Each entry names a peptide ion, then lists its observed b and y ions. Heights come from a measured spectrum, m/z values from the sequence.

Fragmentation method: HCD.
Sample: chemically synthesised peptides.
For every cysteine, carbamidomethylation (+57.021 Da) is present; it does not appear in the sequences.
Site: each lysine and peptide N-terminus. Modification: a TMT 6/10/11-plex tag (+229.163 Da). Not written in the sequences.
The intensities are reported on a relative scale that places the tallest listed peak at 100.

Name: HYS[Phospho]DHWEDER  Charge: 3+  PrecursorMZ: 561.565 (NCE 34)
    175.1190|20 <y1>
    304.1616|100 <y2>
    367.2291|13 <b1>
    419.1885|10 <y3>
    436.1883|13 <y6^2>
    493.7018|1 <y7^2>
    530.2924|3 <b2>
    548.2311|29 <y4>
    568.2316|4 <b6^2>
    690.2664|1 <b8^2>
    734.3104|45 <y5>
    812.3177|1 <b4>
    871.3693|5 <y6>

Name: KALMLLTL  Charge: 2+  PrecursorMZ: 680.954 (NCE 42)
    132.1019|3 <y1>
    233.1496|9 <y2>
    451.7985|100 <b4^2>
    508.3405|48 <b5^2>
    564.8826|9 <b6^2>
    587.4281|7 <b1>
    615.4064|2 <b7^2>
    658.4652|7 <b2>
    771.5493|13 <b3>
    902.5898|15 <b4>
    1015.6738|6 <b5>

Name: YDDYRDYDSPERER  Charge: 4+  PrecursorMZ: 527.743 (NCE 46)
    175.1190|60 <y1>
    230.6350|23 <y3^2>
    295.1562|2 <y4^2>
    304.1616|21 <y2>
    343.6826|19 <y5^2>
    387.1987|97 <y6^2>
    393.2336|19 <b1>
    444.7121|5 <y7^2>
    460.2627|3 <y3>
    471.7296|5 <b5^2>
    495.8954|8 <y11^3>
    508.2605|59 <b2>
    526.2438|13 <y8^2>
    529.2430|24 <b6^2>
    583.7573|9 <y9^2>
    610.7747|3 <b7^2>
    623.2874|100 <b3>
    645.2849|1 <b13^3>
    668.2881|18 <b8^2>
    686.3580|3 <y5>
    711.8042|1 <b9^2>
    773.3900|2 <y6>
    786.3508|5 <b4>

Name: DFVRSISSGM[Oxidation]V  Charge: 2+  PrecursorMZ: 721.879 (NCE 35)
    118.0863|17 <y1>
    265.1216|19 <y2>
    322.1431|9 <y3>
    345.1971|100 <b1>
    409.1751|3 <y4>
    417.7372|24 <b5^2>
    474.2792|12 <b6^2>
    492.2656|27 <b2>
    496.2072|3 <y5>
    517.7952|18 <b7^2>
    561.3113|20 <b8^2>
    589.8220|51 <b9^2>
    591.3340|33 <b3>
    663.3397|39 <b10^2>
    747.4351|5 <b4>
    834.4671|4 <b5>
    852.4244|1 <y8>
    947.5512|3 <b6>
    951.4928|2 <y9>
    1034.5833|32 <b7>
    1098.5612|5 <y10>
    1178.6367|8 <b9>

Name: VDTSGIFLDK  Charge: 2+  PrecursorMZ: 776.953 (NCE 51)
    329.2386|41 <b1>
    376.2757|52 <y1>
    444.2656|100 <b2>
    491.3027|10 <y2>
    545.3132|22 <b3>
    632.3453|28 <b4>
    689.3668|48 <b5>
    751.4551|4 <y4>
    802.4508|7 <b6>
    949.5192|2 <b7>

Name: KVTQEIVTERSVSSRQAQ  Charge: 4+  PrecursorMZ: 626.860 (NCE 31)
    147.0764|45 <y1>
    218.1135|17 <y2>
    294.2177|33 <b1^2>
    343.7519|32 <b2^2>
    394.2757|40 <b3^2>
    458.3050|25 <b4^2>
    509.7730|60 <y9^2>
    522.8263|100 <b5^2>
    548.3346|61 <b10^3>
    574.2944|8 <y10^2>
    577.3453|33 <b11^3>
    579.3683|66 <b6^2>
    610.3681|34 <b12^3>
    628.9026|67 <b7^2>
    639.3787|19 <b13^3>
    674.3524|21 <y12^2>
    676.3373|42 <y6>
    679.4264|31 <b8^2>
    720.4232|24 <b15^3>
    730.8944|48 <y13^2>
    743.9477|38 <b9^2>
    775.4057|20 <y7>
    795.4157|17 <y14^2>
    859.4450|25 <y15^2>
    862.4377|36 <y8>
    909.9689|31 <y16^2>
    959.5031|15 <y17^2>